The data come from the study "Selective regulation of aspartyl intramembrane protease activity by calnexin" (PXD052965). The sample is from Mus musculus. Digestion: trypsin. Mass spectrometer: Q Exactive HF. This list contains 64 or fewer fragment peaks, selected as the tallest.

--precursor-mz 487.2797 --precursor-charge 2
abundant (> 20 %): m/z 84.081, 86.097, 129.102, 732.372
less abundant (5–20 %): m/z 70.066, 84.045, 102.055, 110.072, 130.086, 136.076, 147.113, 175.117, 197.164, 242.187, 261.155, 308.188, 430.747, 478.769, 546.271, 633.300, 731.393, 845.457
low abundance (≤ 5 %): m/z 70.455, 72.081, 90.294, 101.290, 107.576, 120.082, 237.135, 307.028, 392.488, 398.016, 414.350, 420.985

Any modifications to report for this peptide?
None.

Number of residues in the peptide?
Length: 10 residues.

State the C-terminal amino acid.
Residue: lysine (K).

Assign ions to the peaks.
{"y1": 147.113, "y6": 546.271, "y7": 633.300, "y8": 732.372, "y9": 845.457, "b2": 242.187, "y1-H2O": 129.102, "y1-NH3": 130.086, "precursor-NH3 2+": 478.769, "immonium P": 70.066, "immonium V": 72.081, "immonium K-NH3": 84.081, "immonium L/I": 86.097}

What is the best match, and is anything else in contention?
1) KIVSGPGGMK (99%)

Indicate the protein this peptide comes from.
Lysozyme-like protein 6 (Lyzl6, Q9DA11), residues 115 to 124.